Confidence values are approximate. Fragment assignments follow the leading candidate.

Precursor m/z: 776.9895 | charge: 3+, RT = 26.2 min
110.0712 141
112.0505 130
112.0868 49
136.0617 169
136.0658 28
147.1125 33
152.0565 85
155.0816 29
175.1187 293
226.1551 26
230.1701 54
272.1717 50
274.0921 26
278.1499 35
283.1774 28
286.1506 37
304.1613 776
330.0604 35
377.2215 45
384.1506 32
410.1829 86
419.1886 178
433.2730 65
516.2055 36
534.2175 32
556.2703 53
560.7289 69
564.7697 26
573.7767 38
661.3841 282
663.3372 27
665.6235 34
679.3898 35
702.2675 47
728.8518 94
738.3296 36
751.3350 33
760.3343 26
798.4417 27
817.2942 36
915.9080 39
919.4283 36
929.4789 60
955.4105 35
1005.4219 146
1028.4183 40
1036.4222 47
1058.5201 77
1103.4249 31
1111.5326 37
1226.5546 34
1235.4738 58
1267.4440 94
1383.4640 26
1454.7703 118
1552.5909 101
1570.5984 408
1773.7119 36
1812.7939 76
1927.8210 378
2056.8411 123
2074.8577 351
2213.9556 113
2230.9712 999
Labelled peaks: y1 +R = 175.1187, y2 +E = 304.1613, y3 +D = 419.1886, y4 +D = 534.2175, y6++ +RE = 410.1829, y8 +AD = 1005.4219, y9++ +D = 560.7289, y10 +D = 1235.4738, b1 +(+304.21)-Q = 433.2730, b3 +LD = 661.3841, b4 +H = 798.4417, y2-H2O = 286.1506, y4-H2O = 516.2055, y9-NH3 = 1103.4249, y13-H3PO4 = 1570.5984, b7-H3PO4 = 1111.5326, b7-H3PO4++ = 556.2703, b8-H3PO4 = 1226.5546, b13-H3PO4 = 1812.7939, b14-H3PO4 = 1927.8210, imm H = 110.0712, imm R-NH3 = 112.0868
Suggested sequence: (+304.21)-QLDHES(+79.97)DDADREDDER, near certain
Molecular formula: C82[13C]7H139N26[15N]2O43P | Calculated mass: 2327.9464 Da | Intensity explained: 48% | Bond coverage: 11 of 15 | Observed mass: 2327.947 Da | Stretches of unproven order: L2-D3, E5-S6, A9-D10, R11-E12

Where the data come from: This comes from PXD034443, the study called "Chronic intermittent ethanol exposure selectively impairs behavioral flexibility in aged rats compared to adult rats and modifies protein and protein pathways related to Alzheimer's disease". Taxonomy: Rattus norvegicus. The sample was digested using trypsin. The instrument was Q Exactive HF.